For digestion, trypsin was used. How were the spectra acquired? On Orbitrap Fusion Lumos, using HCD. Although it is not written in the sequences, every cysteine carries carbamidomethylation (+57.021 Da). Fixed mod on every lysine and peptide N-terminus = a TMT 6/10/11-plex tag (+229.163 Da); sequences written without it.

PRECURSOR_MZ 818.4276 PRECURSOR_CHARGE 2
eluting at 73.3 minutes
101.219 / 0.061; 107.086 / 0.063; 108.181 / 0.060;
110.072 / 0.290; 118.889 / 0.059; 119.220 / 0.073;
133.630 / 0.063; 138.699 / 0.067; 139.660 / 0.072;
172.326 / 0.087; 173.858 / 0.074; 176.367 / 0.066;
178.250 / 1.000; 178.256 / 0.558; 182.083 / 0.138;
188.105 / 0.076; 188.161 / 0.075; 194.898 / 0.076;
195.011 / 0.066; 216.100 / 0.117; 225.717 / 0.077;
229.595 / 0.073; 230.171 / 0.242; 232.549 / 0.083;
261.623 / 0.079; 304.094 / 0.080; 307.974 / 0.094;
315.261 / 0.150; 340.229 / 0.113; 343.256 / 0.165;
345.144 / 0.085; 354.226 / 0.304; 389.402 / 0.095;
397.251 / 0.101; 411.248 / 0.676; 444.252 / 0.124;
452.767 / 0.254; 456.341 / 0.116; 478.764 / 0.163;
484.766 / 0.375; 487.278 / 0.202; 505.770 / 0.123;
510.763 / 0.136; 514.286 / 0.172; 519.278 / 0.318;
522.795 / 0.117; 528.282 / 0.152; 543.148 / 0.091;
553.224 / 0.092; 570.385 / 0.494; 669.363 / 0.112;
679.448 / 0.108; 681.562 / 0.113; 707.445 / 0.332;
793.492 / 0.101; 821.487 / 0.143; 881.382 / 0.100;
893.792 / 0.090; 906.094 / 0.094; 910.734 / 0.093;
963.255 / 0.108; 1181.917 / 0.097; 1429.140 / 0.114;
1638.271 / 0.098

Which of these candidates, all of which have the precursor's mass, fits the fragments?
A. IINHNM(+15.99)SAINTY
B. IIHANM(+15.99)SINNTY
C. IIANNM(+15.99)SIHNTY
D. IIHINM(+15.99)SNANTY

Option A. Matching the b and y ions to the spectrum gives 8 for A, 3 for B, 4 for C and 3 for D.

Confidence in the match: 99%
Peaks accounted for: b3 570.39, b6 2+ 484.77, b4 707.45, b7-H2O 2+ 519.28, imm(H) 110.07, intact tag 230.17, b1 343.26, b7 2+ 528.28, a1 315.26, b5 821.49, y1 182.08, b2 456.34, a4 679.45, a5 793.49